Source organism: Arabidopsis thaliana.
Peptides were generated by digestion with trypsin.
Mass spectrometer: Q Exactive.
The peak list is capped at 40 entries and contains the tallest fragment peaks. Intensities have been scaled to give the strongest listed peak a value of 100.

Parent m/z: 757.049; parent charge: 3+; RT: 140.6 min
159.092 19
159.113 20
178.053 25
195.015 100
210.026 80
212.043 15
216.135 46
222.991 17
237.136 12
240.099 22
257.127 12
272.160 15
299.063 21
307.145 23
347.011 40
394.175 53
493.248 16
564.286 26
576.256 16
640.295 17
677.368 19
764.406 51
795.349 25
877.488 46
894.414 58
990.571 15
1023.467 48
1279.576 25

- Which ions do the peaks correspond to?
  immonium W: 159.092
SK internal: 216.135
b2+: 237.136
QQ internal: 257.127
SLA internal: 272.160
y2+: 307.145
y3+: 394.175
y4+: 493.248
y5+: 564.286
b9++: 576.256
b10++: 640.295
y6+: 677.368
y7+: 764.406
b6+: 795.349
y8+: 877.488
b7+: 894.414
y9+: 990.571
b8+: 1023.467
b10+: 1279.576

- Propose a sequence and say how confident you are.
  VHNWEEVEQQILSLAVSKC[+57.0215] [99%]

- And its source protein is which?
  Haloacid dehalogenase-like hydrolase (HAD) superfamily protein (AXX17_At4g37960, A0A178V5K6), residues 336 to 354; the same sequence is also encoded elsewhere (other genes: 3).